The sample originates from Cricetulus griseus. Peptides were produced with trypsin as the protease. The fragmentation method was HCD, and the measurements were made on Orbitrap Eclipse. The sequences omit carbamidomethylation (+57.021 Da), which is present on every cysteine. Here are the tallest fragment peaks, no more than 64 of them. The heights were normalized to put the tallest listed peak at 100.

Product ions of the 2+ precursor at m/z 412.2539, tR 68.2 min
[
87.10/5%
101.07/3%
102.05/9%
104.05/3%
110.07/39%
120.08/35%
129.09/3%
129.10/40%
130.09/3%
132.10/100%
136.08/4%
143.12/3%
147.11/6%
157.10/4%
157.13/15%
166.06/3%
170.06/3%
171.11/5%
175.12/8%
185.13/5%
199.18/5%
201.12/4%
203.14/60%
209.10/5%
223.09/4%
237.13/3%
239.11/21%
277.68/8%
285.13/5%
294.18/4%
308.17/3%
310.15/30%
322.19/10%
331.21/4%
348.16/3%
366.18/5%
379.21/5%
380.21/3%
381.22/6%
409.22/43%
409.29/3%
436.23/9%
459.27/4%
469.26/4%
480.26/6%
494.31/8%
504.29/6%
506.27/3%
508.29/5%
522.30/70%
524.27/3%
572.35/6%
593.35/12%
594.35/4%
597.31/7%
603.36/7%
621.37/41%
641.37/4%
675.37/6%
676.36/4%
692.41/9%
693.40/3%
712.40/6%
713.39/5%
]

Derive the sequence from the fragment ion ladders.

The precursor has m/z 412.2539 and charge 2+, which gives a neutral mass of 822.493 Da.

Series: b; read from: N-terminus; start: a proton (1.007):
b2 239.11: +238.10 = possibly H + T
b3 310.15: +71.04 = A
b4 409.22: +99.07 = V
b5 522.30: +113.08 = L/I
b6 621.37: +99.07 = V
b7 692.41: +71.04 = A
Subtracting water and the last b ion from MH+: 113.08 = L/I

Combined: <gap 238.10>AVLVAL. These steps give only the mass of each gap. Any L could be I.

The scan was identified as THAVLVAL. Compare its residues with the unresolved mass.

238.10: TH, 238.107 by calculation
Its calculated mass is 822.496 Da, and the precursor gives 822.493.

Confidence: 0.99
What each peak is:
ion	m/z
y1	132.10
b5	522.30
y2	203.14
b4	409.22
b6	621.37
H immonium	110.07
b3	310.15
b2	239.11
b7	692.41
b6-18	603.36
b5-18	504.29
a4	381.22
int AV	171.11
y2-18	185.13
int HA	209.10
int AV-28	143.12
int HAV	308.17